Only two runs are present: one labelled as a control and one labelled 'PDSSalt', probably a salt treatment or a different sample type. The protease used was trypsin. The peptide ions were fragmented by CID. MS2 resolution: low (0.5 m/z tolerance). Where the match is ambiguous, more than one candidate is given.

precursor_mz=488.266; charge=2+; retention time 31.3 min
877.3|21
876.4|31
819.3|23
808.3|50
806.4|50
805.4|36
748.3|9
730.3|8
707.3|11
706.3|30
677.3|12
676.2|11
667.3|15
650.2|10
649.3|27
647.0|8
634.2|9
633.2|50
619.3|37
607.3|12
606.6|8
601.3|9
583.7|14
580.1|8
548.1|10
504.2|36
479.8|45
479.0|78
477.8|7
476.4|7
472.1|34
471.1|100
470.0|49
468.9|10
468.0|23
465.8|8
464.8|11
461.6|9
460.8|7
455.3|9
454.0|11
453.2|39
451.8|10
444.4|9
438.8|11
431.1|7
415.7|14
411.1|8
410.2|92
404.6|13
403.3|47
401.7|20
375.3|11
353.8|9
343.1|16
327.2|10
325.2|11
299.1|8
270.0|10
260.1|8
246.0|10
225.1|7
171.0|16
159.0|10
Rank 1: VAVFSPEAR (0.95)
Monoisotopic mass: 974.5185 Da
Share of listed intensity explained: 27%
Bonds covered: 6 of 8
Assignments: 246.0 is y2; 375.3 is y3; 706.3 is y6; 353.8 is y6++; 805.4 is y7; 403.3 is y7++; 876.4 is y8; 438.8 is y8++; 171.0 is b2; 504.2 is b5; 601.3 is b6; 730.3 is b7; 479.0 is prec-H2O++; 707.3 is y6 13C; 877.3 is y8 13C